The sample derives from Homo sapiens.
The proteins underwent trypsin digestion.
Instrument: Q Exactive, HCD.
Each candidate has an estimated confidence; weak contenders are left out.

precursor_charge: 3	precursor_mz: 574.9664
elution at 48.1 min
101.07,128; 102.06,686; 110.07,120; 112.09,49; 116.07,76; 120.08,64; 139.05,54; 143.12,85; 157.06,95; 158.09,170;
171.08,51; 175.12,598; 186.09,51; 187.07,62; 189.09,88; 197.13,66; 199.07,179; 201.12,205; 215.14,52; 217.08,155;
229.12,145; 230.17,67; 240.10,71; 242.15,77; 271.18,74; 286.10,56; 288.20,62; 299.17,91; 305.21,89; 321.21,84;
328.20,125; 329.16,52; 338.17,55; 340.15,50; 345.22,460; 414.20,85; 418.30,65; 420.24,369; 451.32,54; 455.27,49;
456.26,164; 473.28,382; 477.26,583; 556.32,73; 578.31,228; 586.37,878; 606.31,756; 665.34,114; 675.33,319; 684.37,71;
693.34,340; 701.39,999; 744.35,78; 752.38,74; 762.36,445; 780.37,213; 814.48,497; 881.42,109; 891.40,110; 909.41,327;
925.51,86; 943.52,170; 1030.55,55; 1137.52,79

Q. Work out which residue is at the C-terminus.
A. R = arginine.

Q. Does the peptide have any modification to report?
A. Yes, the peptide has a TMTpro tag on the N-terminus and deamidation on N1.

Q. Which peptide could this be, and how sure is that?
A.
* [+304.2071]-N[+0.9840]GESSELDLQGIR (almost certain)

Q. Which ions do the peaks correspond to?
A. 175.12 y1+, 288.20 y2+, 345.22 y3+, 473.28 y4+, 586.37 y5+, 701.39 y6+, 814.48 y7+, 943.52 y8+, 1030.55 y9+, 420.24 b1+, 477.26 b2+, 606.31 b3+, 693.34 b4+, 780.37 b5+, 909.41 b6+, 1137.52 b8+, 158.09 y1-NH3+, 271.18 y2-NH3+, 328.20 y3-NH3+, 455.27 y4-H2O+, 456.26 y4-NH3+, 684.37 y6-NH3+, 925.51 y8-H2O+, 675.33 b4-H2O+, 762.36 b5-H2O+, 891.40 b6-H2O+, 578.31 a3+, 665.34 a4+, 752.38 a5+, 881.42 a6+, 186.09 QG internal, 187.07 GE internal, 189.09 ES-CO internal, 199.07 ES-H2O internal, 201.12 LD-CO internal, 217.08 ES internal, 229.12 LD internal, 242.15 LQ internal, 299.17 LQG internal, 414.20 DLQG internal, 101.07 imm. Q, 102.06 imm. E, 112.09 imm. R-NH3, 305.21 intact tag

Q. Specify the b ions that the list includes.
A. b1, b2, b3, b4, b5, b6 and b8.

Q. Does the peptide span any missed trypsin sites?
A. Zero missed sites.

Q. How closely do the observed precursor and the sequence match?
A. A theoretical m/z of 574.9658 puts the error at +1.0 ppm.

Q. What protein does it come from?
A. Protein canopy homolog 2 (CNPY2, Q9Y2B0), residues 112 to 124.